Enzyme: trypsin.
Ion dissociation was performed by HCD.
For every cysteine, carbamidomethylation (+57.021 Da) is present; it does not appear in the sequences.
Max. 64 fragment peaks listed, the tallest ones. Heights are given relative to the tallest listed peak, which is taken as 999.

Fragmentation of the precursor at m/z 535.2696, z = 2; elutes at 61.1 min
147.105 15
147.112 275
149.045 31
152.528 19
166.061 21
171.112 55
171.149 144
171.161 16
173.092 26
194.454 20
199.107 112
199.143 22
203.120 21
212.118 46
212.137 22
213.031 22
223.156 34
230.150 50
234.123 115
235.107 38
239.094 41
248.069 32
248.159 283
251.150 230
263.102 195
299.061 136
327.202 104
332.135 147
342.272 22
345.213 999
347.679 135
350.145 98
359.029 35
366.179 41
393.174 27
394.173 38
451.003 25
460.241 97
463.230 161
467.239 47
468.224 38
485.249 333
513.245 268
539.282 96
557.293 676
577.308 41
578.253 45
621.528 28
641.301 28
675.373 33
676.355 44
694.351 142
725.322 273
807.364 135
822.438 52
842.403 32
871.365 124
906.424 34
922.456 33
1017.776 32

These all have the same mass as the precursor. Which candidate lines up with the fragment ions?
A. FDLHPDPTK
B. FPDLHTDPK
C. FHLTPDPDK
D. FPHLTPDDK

A, namely FDLHPDPTK.

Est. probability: 99%
Peak identities:
mz,ion
147.112,y1
171.112,internal-PT-CO
199.107,internal-PT
223.156,internal-LH-CO
230.150,y2-H2O
235.107,a2
248.159,y2
251.150,internal-LH
263.102,b2
327.202,y3-H2O
345.213,y3
347.679,y6(2+)
350.145,internal-HPD
366.179,internal-DLH
460.241,y4
463.230,internal-DLHP
485.249,a4
513.245,b4
539.282,y5-H2O
557.293,y5
694.351,y6
725.322,b6
922.456,y8